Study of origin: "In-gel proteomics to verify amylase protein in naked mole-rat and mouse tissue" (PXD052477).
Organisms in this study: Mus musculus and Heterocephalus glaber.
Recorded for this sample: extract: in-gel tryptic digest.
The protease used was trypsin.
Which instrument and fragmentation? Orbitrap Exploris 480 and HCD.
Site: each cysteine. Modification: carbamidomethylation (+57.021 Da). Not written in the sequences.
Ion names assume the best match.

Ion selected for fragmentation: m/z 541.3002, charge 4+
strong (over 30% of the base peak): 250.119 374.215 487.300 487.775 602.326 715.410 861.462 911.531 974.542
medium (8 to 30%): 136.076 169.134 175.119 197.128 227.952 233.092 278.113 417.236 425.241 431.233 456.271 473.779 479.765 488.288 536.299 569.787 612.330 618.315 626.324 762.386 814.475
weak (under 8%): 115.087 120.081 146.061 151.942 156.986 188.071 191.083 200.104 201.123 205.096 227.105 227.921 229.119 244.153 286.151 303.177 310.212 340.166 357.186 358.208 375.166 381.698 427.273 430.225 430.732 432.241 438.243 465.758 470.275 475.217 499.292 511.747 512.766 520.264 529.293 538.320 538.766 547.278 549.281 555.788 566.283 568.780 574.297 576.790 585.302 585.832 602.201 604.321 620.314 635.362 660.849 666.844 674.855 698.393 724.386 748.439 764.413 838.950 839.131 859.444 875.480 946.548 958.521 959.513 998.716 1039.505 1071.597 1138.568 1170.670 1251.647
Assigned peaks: imm. Y 136.076, int. PV-CO 169.134, y1 175.119, int. PV 197.128, int. AQ 200.104, int. LD-CO 201.123, int. PE 227.105, int. LD 229.119, y4++ 244.153, a2 250.119, b2 278.113, y2-NH3 286.151, y2 303.177, int. VLP 310.212, y3-NH3 357.186, y6++ 358.208, y3 374.215, b3 375.166, int. PVLD 425.241, y8++ 456.271, y4-NH3 470.275, y4 487.300, int. PVLDL 538.320, int. PEGHK 549.281, b11++ 569.787, y5-NH3 585.302, y5 602.326, int. PEGHKA 620.314, b12++ 626.324, b13++ 674.855, y6 715.410, b14++ 724.386, y7 814.475, y8 911.531, b10 1039.505, b11 1138.568, b12 1251.647
Ranked matches:
#1 NYPEGHKAAAVLPVLDLAQR: 99%
Modified residues: none; Chemical formula: C97H156N28O28; Explained intensity: 60%; Bond coverage: 12 of 19; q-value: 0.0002; Measured neutral mass: 2161.172 Da; Order not fixed by the main ion series: N1-Y2, E4-A10